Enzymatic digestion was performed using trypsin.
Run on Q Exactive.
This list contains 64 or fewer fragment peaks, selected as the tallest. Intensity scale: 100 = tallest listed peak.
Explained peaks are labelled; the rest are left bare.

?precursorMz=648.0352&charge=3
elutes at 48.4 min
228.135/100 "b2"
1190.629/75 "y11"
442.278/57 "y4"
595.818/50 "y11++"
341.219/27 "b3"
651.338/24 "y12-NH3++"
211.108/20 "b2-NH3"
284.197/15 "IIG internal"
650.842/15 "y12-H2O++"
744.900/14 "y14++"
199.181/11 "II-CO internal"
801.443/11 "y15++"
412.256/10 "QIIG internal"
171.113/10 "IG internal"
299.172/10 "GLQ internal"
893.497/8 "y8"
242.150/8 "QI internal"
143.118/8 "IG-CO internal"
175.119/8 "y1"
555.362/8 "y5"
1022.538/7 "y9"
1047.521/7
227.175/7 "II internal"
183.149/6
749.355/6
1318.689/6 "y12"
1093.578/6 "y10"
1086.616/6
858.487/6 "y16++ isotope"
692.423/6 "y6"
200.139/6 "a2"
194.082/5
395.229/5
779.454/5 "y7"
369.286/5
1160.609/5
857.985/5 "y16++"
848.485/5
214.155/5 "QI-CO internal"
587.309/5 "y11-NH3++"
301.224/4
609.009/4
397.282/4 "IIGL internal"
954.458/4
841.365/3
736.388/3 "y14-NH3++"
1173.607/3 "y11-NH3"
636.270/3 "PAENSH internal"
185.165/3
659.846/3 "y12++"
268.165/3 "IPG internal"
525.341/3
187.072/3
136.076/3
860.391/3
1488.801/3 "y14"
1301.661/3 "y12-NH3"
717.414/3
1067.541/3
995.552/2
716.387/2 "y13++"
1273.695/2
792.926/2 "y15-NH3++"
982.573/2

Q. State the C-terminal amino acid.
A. R (arginine).

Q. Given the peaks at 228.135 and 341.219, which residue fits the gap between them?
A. Peak-to-peak difference 113.084; matches leucine or isoleucine (L/I), residue mass 113.084.

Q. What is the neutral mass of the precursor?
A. 1941.084 Da, from (m/z − 1.00728) × 3.

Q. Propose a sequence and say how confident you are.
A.
1. VQIIGLQPAENSHIPGIR (0.99)

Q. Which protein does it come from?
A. Cysteine synthase (cysM, A0A6L9JF48), residues 193 to 210.

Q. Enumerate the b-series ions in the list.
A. b2 and b3.

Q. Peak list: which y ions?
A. y1, y4, y5, y6, y7, y8, y9, y10, y11, y12, y13, y14, y15 and y16.